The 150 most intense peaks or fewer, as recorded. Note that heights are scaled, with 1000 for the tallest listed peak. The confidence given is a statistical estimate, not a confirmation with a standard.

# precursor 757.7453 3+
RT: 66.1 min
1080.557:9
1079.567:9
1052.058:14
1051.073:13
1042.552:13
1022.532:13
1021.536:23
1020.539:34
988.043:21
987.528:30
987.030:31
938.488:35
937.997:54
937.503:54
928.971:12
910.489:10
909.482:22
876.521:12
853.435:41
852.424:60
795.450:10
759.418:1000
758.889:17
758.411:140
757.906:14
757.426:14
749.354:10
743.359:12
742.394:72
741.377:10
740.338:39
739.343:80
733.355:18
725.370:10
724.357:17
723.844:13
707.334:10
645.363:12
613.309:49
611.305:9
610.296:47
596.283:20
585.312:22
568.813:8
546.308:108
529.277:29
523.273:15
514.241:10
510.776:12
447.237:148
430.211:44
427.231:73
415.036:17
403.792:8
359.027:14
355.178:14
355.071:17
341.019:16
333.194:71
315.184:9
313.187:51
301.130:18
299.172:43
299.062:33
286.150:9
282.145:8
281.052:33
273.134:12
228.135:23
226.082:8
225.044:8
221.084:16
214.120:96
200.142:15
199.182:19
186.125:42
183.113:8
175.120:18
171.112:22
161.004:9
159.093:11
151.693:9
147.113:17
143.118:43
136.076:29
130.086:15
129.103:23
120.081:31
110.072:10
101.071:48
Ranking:
1) GIQVGIREPLENLIESGYQR - good
Modified residues: none | Chemical formula: C99H163N29O32 | Explained intensity: 20% | Cleavages seen: 9 of 19 | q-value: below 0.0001 | Species: Saccharomyces cerevisiae | Neutral mass: 2270.214 Da | Order not fixed by the main ion series: G1-I2, G5-E11, N12-L13, G17-Q19
Labelled peaks:
mz,ion
101.071,Q immonium
136.076,Y immonium
143.118,a2
171.112,b2
175.120,y1
282.145,b3-NH3
286.150,y2-NH3
299.172,b3
523.273,y4
596.283,y10-NH3²⁺
610.296,y5
739.343,y6
852.424,y7
853.435,y7 iso1
928.971,y16-NH3²⁺
937.503,y16²⁺
937.997,y16²⁺ iso1
987.030,y17²⁺
987.528,y17²⁺ iso1
1042.552,y18-NH3²⁺
1051.073,y18²⁺
1079.567,y9

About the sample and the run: Material from Saccharomyces cerevisiae was analysed. Sample conditions: material: mitochondria; genotype: wild type; method: Orbitrap Exploris 480, DDA positive mode. Proteins were proteolysed with trypsin. Note that fragmentation was by HCD.